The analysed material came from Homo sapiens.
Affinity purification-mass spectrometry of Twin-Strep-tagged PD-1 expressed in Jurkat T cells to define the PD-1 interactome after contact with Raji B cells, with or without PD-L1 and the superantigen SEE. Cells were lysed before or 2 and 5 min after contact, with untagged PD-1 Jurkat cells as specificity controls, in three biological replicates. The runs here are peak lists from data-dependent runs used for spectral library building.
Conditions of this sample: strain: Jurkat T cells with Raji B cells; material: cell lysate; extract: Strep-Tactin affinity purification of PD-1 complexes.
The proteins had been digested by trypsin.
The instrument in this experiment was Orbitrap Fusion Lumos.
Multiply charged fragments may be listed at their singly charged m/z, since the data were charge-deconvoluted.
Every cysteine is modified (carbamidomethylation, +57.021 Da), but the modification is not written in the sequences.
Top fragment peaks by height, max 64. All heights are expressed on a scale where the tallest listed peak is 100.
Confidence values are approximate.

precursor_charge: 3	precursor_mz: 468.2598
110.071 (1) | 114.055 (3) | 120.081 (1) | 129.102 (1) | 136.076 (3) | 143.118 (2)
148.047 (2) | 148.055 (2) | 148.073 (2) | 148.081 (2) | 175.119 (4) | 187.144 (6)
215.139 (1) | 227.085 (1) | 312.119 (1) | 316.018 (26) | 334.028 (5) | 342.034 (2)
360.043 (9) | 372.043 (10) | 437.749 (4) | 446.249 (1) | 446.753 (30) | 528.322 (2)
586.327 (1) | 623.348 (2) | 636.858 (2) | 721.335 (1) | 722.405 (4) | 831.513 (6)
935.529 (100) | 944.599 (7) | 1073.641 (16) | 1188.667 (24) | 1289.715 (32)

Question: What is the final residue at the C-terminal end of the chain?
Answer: The residue is arginine (R).

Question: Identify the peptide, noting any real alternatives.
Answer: [Acetyl]-ATDELATKLSRR
Posterior probability: 99%

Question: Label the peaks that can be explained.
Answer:
175.119,y1
831.513,y7
944.599,y8
1073.641,y9
1188.667,y10
1289.715,y11
114.055,b1
528.322,y9-H2O++
586.327,y10-NH3++
312.119,b3-H2O

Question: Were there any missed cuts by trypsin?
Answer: missed=2; after K8 and R11.